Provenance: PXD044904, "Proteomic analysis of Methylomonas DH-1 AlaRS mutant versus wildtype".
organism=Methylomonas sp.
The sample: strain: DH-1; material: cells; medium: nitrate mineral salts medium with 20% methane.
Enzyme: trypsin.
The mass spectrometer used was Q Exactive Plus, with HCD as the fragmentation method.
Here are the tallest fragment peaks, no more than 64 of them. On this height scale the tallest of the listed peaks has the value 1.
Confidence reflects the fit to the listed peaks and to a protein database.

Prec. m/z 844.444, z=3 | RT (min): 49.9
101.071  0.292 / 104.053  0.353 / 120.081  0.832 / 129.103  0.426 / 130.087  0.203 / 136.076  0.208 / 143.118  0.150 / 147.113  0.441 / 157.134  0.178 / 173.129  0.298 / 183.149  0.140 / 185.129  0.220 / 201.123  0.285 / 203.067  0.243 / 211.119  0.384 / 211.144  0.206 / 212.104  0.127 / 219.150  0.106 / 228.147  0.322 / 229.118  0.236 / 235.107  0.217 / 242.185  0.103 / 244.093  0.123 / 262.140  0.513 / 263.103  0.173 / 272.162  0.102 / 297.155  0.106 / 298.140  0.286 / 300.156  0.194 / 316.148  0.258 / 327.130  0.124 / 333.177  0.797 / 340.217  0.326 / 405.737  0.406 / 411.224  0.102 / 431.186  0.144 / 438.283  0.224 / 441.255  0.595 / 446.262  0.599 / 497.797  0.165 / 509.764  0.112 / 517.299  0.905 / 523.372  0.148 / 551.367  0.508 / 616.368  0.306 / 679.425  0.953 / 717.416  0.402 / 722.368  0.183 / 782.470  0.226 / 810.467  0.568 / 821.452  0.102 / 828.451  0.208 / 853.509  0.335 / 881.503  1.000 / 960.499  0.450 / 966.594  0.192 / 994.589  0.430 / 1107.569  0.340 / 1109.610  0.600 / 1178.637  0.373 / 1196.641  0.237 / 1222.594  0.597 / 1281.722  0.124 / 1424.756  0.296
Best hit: ARPLIQMALDSLDFDQTVALADK - near certain, 99%
Matched intensity: 90%
Bond coverage: 19 of 22
Stretches of unproven order: A1-R2, P3-L4, D15-Q16
Ion assignments: 101.071 [imm(Q)]; 104.053 [imm(M)]; 120.081 [imm(F)]; 129.103 [y1-H2O]; 130.087 [y1-NH3]; 147.113 [y1]; 157.134 [AL-CO internal]; 173.129 [SL-CO internal]; 183.149 [PL-CO internal]; 185.129 [AL internal]; 201.123 [SL internal]; 203.067 [DS internal]; 211.119 [b2-NH3]; 211.144 [PL internal]; 228.147 [b2]; 229.118 [LD internal]; 235.107 [DF-CO internal]; 244.093 [DQ internal]; 262.140 [y2]; 263.103 [DF internal]; 272.162 [TVA internal]; 300.156 [ALD internal]; 316.148 [y3-NH3]; 333.177 [y3]; 340.217 [b6^2]; 405.737 [b7^2]; 438.283 [b4]; 441.255 [b8^2]; 446.262 [y4]; 497.797 [b9^2]; 517.299 [y5]; 523.372 [a5]; 551.367 [b5]; 616.368 [y6]; 679.425 [b6]; 717.416 [y7]; 782.470 [a7]; 810.467 [b7]; 828.451 [y8-NH3]; 853.509 [a8]; 881.503 [b8]; 960.499 [y9]; 966.594 [a9]; 994.589 [b9]; 1107.569 [y10]; 1109.610 [b10]; 1178.637 [b11-H2O]; 1196.641 [b11]; 1222.594 [y11]; 1424.756 [b13]